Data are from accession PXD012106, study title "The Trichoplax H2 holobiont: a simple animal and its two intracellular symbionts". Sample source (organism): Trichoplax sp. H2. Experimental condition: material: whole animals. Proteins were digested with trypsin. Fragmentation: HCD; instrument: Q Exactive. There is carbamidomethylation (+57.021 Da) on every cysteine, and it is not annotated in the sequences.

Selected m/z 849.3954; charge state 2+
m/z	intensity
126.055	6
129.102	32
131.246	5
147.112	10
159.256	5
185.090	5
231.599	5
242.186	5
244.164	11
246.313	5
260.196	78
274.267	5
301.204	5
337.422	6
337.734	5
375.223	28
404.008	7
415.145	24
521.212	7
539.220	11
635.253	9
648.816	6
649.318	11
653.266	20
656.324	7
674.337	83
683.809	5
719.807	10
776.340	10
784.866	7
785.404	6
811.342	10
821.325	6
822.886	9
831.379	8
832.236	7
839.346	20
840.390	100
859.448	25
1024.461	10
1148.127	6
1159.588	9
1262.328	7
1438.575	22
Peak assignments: {"y1 +K": 147.112, "y2 +L": 260.196, "y3 +D": 375.223, "y6 +PSD": 674.337, "y8 +GK": 859.448, "y10 +NW": 1159.588, "y11^2+ +H": 648.816, "y15^2+": 784.866, "b6": 539.220, "b7 +N": 653.266, "b8 +W": 839.346, "b10 +GK": 1024.461, "b14": 1438.575, "b14^2+": 719.807, "b15^2+ +L": 776.340, "y1-H2O": 129.102, "y2-H2O": 242.186, "y6-H2O": 656.324, "y7-NH3": 785.404, "b6-H2O": 521.212, "b7-H2O": 635.253, "b8-H2O": 821.325, "a8": 811.342, "precursor-H2O^2+": 840.390, "int(PS)": 185.090, "int(PSDD)": 415.145}
Match: EGGGTHNWGKPSDDLK
ID confidence: 99%
Runners-up: none
Chemical formula: C72H108N22O26
Monoisotopic mass: 1696.7805 Da
Intensity explained: 83%
Bond coverage: 9 of 15
Protein match: Hyaluronan/mRNA-binding protein domain-containing protein (TRIADDRAFT_59408, B3S4Z8)
Position in protein: 198-213
Neutral mass: 1696.776 Da
Order taken from the database: G2-T5, G9-K10, P11-D13